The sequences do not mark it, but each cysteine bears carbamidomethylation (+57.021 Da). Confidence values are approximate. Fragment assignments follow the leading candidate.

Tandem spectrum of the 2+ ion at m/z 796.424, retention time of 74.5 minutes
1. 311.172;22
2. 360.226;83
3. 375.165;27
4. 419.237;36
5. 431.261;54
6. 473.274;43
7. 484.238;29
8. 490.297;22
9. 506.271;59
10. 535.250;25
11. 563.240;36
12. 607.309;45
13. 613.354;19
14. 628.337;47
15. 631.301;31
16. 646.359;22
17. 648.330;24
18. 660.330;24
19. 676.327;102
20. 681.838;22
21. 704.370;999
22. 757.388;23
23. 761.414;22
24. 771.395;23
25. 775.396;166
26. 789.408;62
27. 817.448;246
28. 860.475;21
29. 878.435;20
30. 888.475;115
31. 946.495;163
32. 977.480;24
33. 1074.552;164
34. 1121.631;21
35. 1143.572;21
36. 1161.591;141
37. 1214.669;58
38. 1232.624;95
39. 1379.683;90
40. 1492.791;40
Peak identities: 419.237 y_3, 506.271 y_4, 607.309 y_5, 704.370 y_6, 817.448 y_7, 946.495 y_8, 1074.552 y_9, 1161.591 y_10, 1232.624 y_11, 1379.683 y_12, 1492.791 y_13, 360.226 b_3, 431.261 b_4, 646.359 b_6, 775.396 b_7, 888.475 b_8, 1143.572 y_10-H2O, 681.838 y_12-NH3 2+, 628.337 b_6-H2O, 757.388 b_7-H2O
Top hit: VLFASQEIPTSPFR (99%)
Elemental formula: C74H114N18O21 | Share of listed intensity explained: 80% | Neutral mass: 1590.833 Da

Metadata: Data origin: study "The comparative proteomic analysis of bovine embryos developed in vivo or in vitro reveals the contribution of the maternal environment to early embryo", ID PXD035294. Sample organism: Bos taurus. Enzyme: trypsin. Instrument | timsTOF.